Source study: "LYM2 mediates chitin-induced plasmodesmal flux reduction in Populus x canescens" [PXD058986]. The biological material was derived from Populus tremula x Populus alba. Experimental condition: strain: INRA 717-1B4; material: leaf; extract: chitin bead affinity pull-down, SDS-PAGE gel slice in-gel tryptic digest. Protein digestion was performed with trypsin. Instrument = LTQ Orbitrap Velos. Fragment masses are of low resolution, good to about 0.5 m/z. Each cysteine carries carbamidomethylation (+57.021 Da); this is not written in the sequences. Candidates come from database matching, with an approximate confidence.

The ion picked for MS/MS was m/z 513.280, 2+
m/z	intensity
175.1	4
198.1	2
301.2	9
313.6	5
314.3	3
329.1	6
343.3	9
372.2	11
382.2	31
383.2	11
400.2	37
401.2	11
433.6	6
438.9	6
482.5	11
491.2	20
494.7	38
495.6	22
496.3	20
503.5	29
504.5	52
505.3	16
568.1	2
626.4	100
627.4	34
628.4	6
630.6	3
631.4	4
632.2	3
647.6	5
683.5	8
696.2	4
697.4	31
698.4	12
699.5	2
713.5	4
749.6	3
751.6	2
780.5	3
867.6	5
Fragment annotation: [(626.4, "y5+"), (504.5, "prec-H2O++"), (400.2, "b5+"), (627.4, "y5+ 13C"), (697.4, "y6+"), (698.4, "y6+ 13C"), (401.2, "b5+ 13C"), (343.3, "y3+"), (301.2, "a4+"), (683.5, "b7+"), (329.1, "b4+"), (867.6, "y8+"), (175.1, "y1+"), (780.5, "b8+"), (198.1, "b3-H2O+")]
Proposed peptides:
  GTGLAPWPAR (prob. 99%)
Elemental formula: C47H72N14O12 | Monoisotopic mass: 1024.5454 Da | Intensity explained: 55% | Cleavages seen: 6 of 9